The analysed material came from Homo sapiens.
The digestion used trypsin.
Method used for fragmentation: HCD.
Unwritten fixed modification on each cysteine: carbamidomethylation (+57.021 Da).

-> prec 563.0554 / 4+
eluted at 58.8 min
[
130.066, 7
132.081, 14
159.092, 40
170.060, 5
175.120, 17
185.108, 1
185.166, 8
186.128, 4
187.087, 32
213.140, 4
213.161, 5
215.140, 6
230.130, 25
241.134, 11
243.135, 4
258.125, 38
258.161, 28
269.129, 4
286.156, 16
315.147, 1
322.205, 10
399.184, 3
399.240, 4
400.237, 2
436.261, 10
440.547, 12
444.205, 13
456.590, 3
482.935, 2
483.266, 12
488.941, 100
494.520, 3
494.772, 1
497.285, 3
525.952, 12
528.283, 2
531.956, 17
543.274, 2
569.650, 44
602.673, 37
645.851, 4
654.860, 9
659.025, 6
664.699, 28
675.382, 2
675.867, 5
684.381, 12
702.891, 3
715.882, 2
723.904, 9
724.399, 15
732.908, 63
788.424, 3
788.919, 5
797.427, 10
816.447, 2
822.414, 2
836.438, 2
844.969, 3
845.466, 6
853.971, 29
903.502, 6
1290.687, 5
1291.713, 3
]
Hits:
1. AWWVLEPPGARDVEAQLRR	confident, 99%
Modifications: none; Chemical formula: C102H157N31O27; Precursor mass error: +2.7 ppm; Cleavages seen: 9 of 18; From protein: Baculoviral IAP repeat-containing protein 7 (BIRC7, Q96CA5); Location: 227-245; Species: Homo sapiens
Peaks accounted for: 488.941 -> y_13^3, 732.908 -> y_13^2, 569.650 -> y_15^3, 159.092 -> immonium W, 258.125 -> b_2, 602.673 -> y_16^3, 853.971 -> y_15^2, 258.161 -> WV-CO internal, 664.699 -> y_17^3, 230.130 -> a_2, 531.956 -> y_14^3, 175.120 -> y_1, 286.156 -> WV internal, 724.399 -> y_13-NH3^2, 444.205 -> b_3, 684.381 -> y_12^2, 436.261 -> y_7^2, 797.427 -> y_14^2, 322.205 -> y_5^2, 723.904 -> y_13-H2O^2, 185.166 -> VL-CO internal, 215.140 -> y_5^3, 903.502 -> y_16^2, 845.466 -> y_15-NH3^2, 675.867 -> y_12-NH3^2, 788.919 -> y_14-NH3^2, 213.161 -> VL internal, 399.240 -> WVL internal, 243.135 -> LE internal, 844.969 -> y_15-H2O^2, 788.424 -> y_14-H2O^2, 456.590 -> y_12^3, 543.274 -> b_4, 528.283 -> WVLE internal, 675.382 -> y_12-H2O^2